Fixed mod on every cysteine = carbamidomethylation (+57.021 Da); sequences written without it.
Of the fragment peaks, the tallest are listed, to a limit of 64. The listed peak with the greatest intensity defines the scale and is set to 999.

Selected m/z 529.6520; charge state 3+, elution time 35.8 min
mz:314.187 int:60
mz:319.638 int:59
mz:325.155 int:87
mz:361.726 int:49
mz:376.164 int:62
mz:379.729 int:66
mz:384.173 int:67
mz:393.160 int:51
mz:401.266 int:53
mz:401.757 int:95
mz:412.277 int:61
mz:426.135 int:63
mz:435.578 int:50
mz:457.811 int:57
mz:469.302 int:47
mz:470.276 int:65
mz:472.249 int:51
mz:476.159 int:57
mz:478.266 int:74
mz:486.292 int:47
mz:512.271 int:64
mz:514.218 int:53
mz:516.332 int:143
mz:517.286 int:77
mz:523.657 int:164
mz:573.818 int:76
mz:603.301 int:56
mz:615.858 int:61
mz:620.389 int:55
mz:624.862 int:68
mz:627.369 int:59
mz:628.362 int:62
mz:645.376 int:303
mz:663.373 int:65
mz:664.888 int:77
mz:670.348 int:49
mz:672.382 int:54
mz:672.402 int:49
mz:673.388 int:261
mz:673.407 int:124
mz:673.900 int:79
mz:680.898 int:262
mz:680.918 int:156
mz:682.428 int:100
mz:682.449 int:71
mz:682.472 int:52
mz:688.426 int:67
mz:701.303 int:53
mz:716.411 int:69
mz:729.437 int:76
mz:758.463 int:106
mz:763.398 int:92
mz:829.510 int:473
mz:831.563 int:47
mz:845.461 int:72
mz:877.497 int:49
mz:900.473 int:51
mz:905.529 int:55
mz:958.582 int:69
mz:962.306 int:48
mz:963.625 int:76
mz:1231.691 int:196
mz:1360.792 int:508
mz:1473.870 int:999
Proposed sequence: ILLREGFIENVRK, confident, 99%
Modified residues: none | Chemical formula: C72H123N21O19 | Calculated mass: 1585.9304 Da | Precursor mass error: +2.4 ppm | Explained intensity: 48% | Backbone bonds with an ion: 6 of 12 | Measured neutral mass: 1585.934 Da | Order taken from the database: L3-G6, N10-K13
Ion assignments: 314.187 (y5-H2O^2), 379.729 (y6^2), 516.332 (y4), 523.657 (precursor-H2O^3), 627.369 (y5-H2O), 645.376 (y5), 672.382 (y11-NH3^2), 680.898 (y11^2), 682.428 (b6), 758.463 (y6), 829.510 (b7), 905.529 (y7), 1360.792 (y11), 1473.870 (y12)

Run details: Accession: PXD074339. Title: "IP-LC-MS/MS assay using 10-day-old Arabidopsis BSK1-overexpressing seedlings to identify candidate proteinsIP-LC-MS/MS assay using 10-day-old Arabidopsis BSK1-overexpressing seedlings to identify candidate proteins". The sample derives from Arabidopsis thaliana. The study seeks proteins that interact with the kinase BSK1 in Arabidopsis. Conditions of this sample: material: seedlings; time: 10 days; extract: anti-GFP immunoprecipitation. Protease: trypsin. The peptide ions were fragmented by CID; the mass spectrometer was timsTOF Pro.